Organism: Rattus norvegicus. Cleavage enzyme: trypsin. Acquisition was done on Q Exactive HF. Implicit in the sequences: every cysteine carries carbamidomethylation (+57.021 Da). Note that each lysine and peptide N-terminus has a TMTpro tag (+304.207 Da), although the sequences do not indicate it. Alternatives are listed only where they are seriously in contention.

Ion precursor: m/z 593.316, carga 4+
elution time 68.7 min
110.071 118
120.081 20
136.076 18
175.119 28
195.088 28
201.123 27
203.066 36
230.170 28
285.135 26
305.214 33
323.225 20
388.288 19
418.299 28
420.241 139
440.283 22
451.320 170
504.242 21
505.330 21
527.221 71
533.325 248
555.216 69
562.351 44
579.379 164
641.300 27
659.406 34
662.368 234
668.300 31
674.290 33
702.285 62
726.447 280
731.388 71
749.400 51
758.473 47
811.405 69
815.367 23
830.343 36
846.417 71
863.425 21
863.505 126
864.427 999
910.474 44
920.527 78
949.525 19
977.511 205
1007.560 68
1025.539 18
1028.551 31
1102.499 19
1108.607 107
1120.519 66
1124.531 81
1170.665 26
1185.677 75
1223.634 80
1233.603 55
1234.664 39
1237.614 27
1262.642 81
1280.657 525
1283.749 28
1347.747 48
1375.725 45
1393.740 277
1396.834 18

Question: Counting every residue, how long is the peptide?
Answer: 16 residues.

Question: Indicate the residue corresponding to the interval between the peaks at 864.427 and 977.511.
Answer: The observed gap, 113.084, agrees with the residue mass of leucine or isoleucine (L/I), 113.084.

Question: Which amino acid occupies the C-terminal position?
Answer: It is lysine (K).

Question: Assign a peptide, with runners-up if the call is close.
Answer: DLESDIIGDTSGHFQK (high, 99%)

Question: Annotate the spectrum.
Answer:
110.071  imm. H
120.081  imm. F
195.088  internal GH
203.066  internal SD
285.135  internal HF
305.214  whole tag
420.241  b1
451.320  y1
505.330  a2
533.325  b2
562.351  y2-NH3
579.379  y2
662.368  b3
726.447  y3
731.388  b4-H2O
749.400  b4
846.417  b5-H2O
863.505  y4
864.427  b5
920.527  y5
977.511  b6
1007.560  y6
1108.607  y7
1223.634  y8
1262.642  b9
1280.657  y9
1375.725  y10-H2O
1393.740  y10